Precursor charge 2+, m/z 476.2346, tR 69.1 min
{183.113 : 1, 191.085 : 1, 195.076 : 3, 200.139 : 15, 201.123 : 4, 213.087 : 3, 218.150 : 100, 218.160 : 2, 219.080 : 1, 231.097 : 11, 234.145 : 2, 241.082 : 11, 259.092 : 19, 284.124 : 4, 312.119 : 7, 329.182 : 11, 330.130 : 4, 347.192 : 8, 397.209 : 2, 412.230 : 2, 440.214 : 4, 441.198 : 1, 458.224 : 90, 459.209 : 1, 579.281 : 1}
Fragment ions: 234.145 -> y2, 219.080 -> b2, 191.085 -> a2
Putative peptide: M[+15.9949]AAWLESK
How sure: 90%
Modified residues: oxidation on M1
Molecular formula: C42H66N10O13S
Monoisotopic mass: 950.4532 Da
Mass error: +1.6 ppm
Matched intensity: 1%
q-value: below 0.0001
Protein: Leucine--tRNA ligase (leuS, Q8KBY2)
Order not shown by the fragments: M1-A2, A3-E6, S7-K8

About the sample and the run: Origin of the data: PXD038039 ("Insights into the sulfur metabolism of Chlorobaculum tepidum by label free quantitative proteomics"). Sample origin: Chlorobaculum tepidum TLS. Sample conditions: material: whole cell lysate; time: 40 hours post incubation. Protease: trypsin. Fragmented by HCD.